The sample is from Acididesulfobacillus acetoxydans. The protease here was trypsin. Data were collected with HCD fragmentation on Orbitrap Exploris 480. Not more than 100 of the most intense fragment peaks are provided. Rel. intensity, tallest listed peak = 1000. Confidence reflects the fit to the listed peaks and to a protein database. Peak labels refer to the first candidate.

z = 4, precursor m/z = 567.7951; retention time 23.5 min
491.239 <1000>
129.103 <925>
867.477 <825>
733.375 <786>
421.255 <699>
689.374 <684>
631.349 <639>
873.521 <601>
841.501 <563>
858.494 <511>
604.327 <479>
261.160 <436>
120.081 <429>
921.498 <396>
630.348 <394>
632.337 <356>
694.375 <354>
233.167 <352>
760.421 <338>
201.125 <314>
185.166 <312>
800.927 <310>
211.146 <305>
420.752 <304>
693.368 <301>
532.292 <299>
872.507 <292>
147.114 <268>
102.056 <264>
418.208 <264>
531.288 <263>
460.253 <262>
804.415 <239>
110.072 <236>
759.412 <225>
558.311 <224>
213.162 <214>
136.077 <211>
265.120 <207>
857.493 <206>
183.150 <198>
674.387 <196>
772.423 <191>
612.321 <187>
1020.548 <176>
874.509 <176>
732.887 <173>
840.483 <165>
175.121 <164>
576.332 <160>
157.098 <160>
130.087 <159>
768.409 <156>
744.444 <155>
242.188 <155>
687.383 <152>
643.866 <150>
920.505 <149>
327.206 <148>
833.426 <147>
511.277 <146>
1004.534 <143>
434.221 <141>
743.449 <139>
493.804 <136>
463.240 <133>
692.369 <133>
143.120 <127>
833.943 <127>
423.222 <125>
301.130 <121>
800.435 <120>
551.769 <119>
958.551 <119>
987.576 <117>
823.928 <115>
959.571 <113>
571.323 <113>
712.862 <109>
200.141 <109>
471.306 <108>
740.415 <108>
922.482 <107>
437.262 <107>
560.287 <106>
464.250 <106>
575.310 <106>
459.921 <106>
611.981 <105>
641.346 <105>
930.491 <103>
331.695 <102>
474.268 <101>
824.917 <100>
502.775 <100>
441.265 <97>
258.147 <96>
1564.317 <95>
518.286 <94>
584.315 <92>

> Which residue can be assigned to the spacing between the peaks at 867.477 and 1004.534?
Spacing 137.057 -> histidine (H), residue mass 137.059.

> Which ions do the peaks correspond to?
b4 at 491.24, y1-H2O at 129.10, y7 at 867.48, b6 at 733.38, y11++ at 689.37, b5 at 604.33, F immonium at 120.08, y10-NH3++ at 632.34, y1 at 147.11, E immonium at 102.06, b7 at 804.42, H immonium at 110.07, y13-H2O++ at 759.41, Y immonium at 136.08, y16+++ at 612.32, y12++ at 732.89, a5 at 576.33, y1-NH3 at 130.09, y13++ at 768.41, y8 at 1004.53, b3 at 434.22, y3 at 423.22, y14-H2O++ at 823.93, y4 at 560.29, y9-H2O++ at 575.31, y11+++ at 459.92, y8++ at 502.78, y2-H2O at 258.15, y9++ at 584.32

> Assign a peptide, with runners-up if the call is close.
RYNGIEASPLYHPPLHFEK - 0.99

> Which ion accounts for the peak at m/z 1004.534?
m/z: 1004.534 | Ion: y8 | Description: the last 8 residues (HPPLHFEK), charge 1+

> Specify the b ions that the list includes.
b3, b4, b5, b6 and b7.